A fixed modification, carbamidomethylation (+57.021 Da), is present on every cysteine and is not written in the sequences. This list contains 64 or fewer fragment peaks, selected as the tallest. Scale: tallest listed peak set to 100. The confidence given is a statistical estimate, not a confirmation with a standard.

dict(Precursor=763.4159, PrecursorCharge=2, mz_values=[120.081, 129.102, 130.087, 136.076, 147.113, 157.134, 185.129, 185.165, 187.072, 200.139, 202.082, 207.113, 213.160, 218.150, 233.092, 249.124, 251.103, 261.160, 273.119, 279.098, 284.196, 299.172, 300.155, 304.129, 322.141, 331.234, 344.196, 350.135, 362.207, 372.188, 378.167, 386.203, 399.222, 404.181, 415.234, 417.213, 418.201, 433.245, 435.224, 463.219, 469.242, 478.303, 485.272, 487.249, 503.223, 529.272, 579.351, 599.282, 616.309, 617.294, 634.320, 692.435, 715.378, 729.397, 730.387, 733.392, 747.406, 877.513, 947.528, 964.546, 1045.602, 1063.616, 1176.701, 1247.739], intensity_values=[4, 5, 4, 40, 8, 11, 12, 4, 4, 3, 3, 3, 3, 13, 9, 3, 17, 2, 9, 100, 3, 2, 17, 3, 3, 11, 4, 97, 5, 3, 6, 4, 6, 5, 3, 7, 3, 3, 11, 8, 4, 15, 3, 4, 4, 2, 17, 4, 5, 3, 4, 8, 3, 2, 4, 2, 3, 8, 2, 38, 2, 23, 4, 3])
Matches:
  YDALVSNALTFLAK (prob. 99%)
Elemental formula: C71H112N16O21
Monoisotopic mass: 1524.8188 Da
Precursor mass error: -1.0 ppm
Backbone bonds with an ion: 11 of 13
Precursor neutral mass: 1524.817 Da
Matched peaks:
imm. F: 120.081
y1-H2O: 129.102
y1-NH3: 130.087
imm. Y: 136.076
y1: 147.113
internal AL-CO: 157.134
internal AL: 185.129
internal LV-CO: 185.165
internal DA: 187.072
y2-H2O: 200.139
internal SN: 202.082
internal LV: 213.160
y2: 218.150
internal TF: 249.124
a2: 251.103
internal FL: 261.160
internal SNA: 273.119
b2: 279.098
internal ALV: 284.196
internal NAL: 299.172
internal DAL: 300.155
a3: 322.141
y3: 331.234
internal LTF-H2O: 344.196
b3: 350.135
internal LTF: 362.207
internal VSNA: 372.188
internal SNAL: 386.203
internal DALV: 399.222
internal ALTF: 433.245
a4: 435.224
b4: 463.219
y4: 478.303
y5: 579.351
y6: 692.435
y8: 877.513
y9-NH3: 947.528
y9: 964.546
y10-H2O: 1045.602
y10: 1063.616
y11: 1176.701
y12: 1247.739

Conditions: The study covers Spodoptera frugiperda and Trichoplusia ni. Experimental condition: strain: Sf21; material: cells; extract: tryptic peptides, high pH reversed-phase prefractionated; method: MaxQuant Andromeda peak list, HCD FTMS. Cleaved with trypsin. Where isotope peaks gave a fragment's charge, it was converted to its singly charged m/z.